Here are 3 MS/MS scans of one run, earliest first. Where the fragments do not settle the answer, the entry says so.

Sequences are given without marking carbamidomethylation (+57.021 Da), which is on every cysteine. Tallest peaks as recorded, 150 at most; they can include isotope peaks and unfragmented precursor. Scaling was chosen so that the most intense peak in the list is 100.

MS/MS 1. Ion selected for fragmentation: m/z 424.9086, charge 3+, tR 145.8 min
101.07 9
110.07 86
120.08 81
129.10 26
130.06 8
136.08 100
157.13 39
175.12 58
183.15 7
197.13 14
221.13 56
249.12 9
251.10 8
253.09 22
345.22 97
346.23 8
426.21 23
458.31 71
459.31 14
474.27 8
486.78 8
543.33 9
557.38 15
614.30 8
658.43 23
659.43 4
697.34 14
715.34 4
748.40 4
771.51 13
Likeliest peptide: TFDHLTVIGLR isolated at M+1, very high, 99%
Calculated monoisotopic mass: 1270.7034 Da
Organism: Pseudomonas putida
Fragment matches:
175.12 → y1
345.22 → y3
458.31 → y4
557.38 → y5
658.43 → y6
771.51 → y7
249.12 → b2
614.30 → b5
715.34 → b6
697.34 → b6-H2O
221.13 → a2
253.09 → int. DH
110.07 → imm. H
120.08 → imm. F
346.23 → y3 M+1
459.31 → y4 M+1
659.43 → y6 M+1

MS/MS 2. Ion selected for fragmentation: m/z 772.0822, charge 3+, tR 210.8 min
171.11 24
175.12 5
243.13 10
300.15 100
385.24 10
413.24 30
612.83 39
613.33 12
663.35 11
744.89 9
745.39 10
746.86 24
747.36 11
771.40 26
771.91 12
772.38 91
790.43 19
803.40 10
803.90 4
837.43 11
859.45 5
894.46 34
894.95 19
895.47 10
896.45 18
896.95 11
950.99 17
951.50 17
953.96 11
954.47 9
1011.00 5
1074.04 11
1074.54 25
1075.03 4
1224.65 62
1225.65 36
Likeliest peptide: IGEILAEVYTPSHLSAMVLNR isolated at M+1, high, 90%
Calculated monoisotopic mass: 2312.2199 Da
Organism: Pseudomonas putida
Fragment matches:
175.12 → y1
790.43 → y7
1224.65 → y11
612.83 → y11(2+)
663.35 → y12(2+)
744.89 → y13(2+)
894.46 → y16(2+)
950.99 → y17(2+)
171.11 → b2
300.15 → b3
413.24 → b4
385.24 → a4
243.13 → int. EI
613.33 → y11(2+) M+1
745.39 → y13(2+) M+1
894.95 → y16(2+) M+1
951.50 → y17(2+) M+1
1225.65 → y11 M+1

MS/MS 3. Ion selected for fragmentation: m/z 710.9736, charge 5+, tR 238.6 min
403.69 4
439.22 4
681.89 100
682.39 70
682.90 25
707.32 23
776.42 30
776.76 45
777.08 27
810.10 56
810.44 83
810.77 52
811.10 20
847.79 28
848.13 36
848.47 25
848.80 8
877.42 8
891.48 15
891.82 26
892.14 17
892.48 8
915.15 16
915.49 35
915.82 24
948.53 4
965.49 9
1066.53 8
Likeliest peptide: CVGGYAVVAMITGYGIVGFRDPHGIRPVVFGQR isolated at M+2, low, 40%; else CVGGYAVVAM[+15.9949]VTGYGIVGFRDPHGIRPVVFGQR, very low, 20%
Fragment matches for the leading candidate:
681.89 → y12(2+)
776.42 → y21(3+)
810.10 → y22(3+)
847.79 → y23(3+)
891.48 → y24(3+)
915.15 → y25(3+)
707.32 → b7
877.42 → b9
682.39 → y12(2+) M+1
682.90 → y12(2+) M+2
776.76 → y21(3+) M+1
810.44 → y22(3+) M+1
810.77 → y22(3+) M+2
811.10 → y22(3+) M+3
848.13 → y23(3+) M+1
848.47 → y23(3+) M+2
848.80 → y23(3+) M+3
891.82 → y24(3+) M+1
915.49 → y25(3+) M+1
915.82 → y25(3+) M+2

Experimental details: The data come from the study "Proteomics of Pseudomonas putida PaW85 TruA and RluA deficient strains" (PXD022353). The material is from Pseudomonas putida KT2440. Recorded for this sample: strain: PaW85 (KT2440 isogenic); material: whole cells; genotype: wild type; medium: M9 glucose + casamino acids; time: mid-log phase. Proteolysis was carried out with trypsin. Instrument of acquisition: LTQ Orbitrap XL.